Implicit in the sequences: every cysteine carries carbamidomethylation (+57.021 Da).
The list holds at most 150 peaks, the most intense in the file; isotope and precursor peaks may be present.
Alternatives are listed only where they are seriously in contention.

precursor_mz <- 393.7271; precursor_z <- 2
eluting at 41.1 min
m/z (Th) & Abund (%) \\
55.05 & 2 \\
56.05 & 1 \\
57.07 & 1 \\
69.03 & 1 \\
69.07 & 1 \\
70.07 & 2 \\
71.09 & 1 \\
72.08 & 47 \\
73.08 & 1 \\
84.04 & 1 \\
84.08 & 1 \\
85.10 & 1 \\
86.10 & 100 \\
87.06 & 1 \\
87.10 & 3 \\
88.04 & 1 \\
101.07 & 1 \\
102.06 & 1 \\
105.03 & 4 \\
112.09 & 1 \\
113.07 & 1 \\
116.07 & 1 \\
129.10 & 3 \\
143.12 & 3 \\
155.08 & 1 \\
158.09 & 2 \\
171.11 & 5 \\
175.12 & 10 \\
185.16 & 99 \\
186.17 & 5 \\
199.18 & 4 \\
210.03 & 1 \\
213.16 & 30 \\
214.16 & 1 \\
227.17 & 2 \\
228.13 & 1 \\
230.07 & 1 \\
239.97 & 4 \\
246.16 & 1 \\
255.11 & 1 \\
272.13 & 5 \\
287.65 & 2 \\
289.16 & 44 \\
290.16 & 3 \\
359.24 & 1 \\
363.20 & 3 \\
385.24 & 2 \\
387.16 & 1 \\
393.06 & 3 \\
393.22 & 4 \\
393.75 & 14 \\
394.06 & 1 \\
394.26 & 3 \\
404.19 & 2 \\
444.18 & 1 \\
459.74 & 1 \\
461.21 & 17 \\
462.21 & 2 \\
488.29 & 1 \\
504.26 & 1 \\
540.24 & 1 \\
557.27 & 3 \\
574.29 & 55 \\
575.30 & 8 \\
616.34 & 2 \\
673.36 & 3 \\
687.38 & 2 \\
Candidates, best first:
1) VILGDNR (secure)
Elemental formula: C33H59N11O11; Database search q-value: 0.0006; From protein: RcnB family protein (PA2562, Q9I0S3); Taxon: Pseudomonas aeruginosa; Measured neutral mass: 785.440 Da
Fragment matches: 72.08 imm V, 73.08 imm V 13C, 86.10 imm L/I, 87.06 imm N, 87.10 imm L/I 13C, 88.04 imm D, 112.09 imm R-NH3, 158.09 y1-NH3+, 175.12 y1+, 185.16 a2+, 186.17 a2+ 13C, 199.18 int(IL-CO), 213.16 b2+, 214.16 b2+ 13C, 227.17 int(IL), 230.07 int(DN), 272.13 y2-NH3+, 287.65 y5++, 289.16 y2+, 290.16 y2+ 13C, 387.16 y3-NH3+, 404.19 y3+, 444.18 y4-NH3+, 461.21 y4+, 462.21 y4+ 13C, 557.27 y5-NH3+, 574.29 y5+, 575.30 y5+ 13C, 687.38 y6+
Probable second peptide in the scan: LGGAEIAR (2+), giving 171.11 b2+, 228.13 b3+, 246.16 y2+, 359.24 y3+, 488.29 y4+, 616.34 y6+, 673.36 y7+

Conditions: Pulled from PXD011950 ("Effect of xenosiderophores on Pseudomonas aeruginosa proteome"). The biological material was derived from Pseudomonas aeruginosa PAO1. Proteins were cut into peptides with trypsin. Instrument used: Q Exactive.